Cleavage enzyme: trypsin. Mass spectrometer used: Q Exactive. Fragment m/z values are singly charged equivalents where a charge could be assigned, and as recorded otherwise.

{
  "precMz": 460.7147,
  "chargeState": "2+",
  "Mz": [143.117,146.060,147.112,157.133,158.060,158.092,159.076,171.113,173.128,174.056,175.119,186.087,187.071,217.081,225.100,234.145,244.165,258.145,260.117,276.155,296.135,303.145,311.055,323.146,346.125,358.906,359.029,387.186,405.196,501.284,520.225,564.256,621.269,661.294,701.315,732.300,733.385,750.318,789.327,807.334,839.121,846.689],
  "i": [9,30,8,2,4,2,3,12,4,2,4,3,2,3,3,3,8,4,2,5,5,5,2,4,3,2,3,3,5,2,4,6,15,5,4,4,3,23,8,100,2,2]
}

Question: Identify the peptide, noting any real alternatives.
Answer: LGETDEEK, 99%

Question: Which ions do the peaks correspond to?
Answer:
* 143.117 = a_2
* 147.112 = y_1
* 159.076 = internal GE-CO
* 171.113 = b_2
* 187.071 = internal GE
* 217.081 = internal TD
* 258.145 = y_2-H2O
* 276.155 = y_2
* 346.125 = internal ETD
* 387.186 = y_3-H2O
* 405.196 = y_3
* 520.225 = y_4
* 621.269 = y_5
* 732.300 = y_6-H2O
* 750.318 = y_6
* 789.327 = y_7-H2O
* 807.334 = y_7

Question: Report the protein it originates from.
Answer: Small ribosomal subunit protein mS23 (MRPS23, Q9Y3D9), residues 109 to 116.

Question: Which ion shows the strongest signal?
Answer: At m/z 807.334: y_7, corresponding to the last 7 residues (GETDEEK), charge 1+.

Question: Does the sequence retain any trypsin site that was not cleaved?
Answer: No.